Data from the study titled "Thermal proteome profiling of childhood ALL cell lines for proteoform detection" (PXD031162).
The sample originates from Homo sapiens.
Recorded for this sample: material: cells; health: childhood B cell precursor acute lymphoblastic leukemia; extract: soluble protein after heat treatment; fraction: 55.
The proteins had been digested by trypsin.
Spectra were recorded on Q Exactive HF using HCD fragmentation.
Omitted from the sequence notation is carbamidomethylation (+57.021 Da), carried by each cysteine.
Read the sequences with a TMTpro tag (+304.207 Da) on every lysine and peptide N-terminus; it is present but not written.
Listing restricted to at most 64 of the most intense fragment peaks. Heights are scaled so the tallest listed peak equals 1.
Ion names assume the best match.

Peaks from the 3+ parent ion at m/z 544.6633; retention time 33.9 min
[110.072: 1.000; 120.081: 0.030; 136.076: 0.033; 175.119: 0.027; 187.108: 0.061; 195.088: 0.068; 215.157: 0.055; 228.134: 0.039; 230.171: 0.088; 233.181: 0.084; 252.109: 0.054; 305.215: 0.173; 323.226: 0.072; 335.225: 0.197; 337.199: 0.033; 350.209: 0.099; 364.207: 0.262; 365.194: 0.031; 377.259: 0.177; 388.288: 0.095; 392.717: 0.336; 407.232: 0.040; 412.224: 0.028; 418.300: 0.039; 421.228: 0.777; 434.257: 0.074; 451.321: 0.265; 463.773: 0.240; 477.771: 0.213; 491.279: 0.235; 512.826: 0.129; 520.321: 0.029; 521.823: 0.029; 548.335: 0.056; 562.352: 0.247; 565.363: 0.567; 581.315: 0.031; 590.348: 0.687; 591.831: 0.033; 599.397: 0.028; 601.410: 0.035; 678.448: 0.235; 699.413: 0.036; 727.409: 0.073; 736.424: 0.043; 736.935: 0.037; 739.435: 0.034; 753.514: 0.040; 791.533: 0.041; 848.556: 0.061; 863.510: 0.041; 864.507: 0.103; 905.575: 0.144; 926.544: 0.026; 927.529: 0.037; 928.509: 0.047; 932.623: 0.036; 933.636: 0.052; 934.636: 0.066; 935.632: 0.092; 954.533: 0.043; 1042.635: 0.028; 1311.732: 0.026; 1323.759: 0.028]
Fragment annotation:
110.072 imm. H
195.088 int. HG
228.134 int. IN
252.109 int. HGG
305.215 cleaved tag
364.207 b4^2
365.194 int. HGGL
392.717 b5^2
412.224 b6-H2O^2
421.228 b6^2
434.257 b1
451.321 y1
477.771 b7^2
491.279 b2
521.823 y7^2
548.335 y2-NH3
562.352 a3
565.363 y2
590.348 b3
678.448 y3
699.413 a4
727.409 b4
791.533 y4
848.556 y5
905.575 y6
926.544 a7
954.533 b7
1042.635 y7
Interpretation: EGVHGGLINK
Confidence in the match: near certain
Alternative assignments: -
Calculated mass: 1630.9652 Da; Precursor mass error: +1.8 ppm; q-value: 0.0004; Protein: Profilin-1 (PFN1, P07737); Position in protein: 117-126; Residues the ladder does not order: none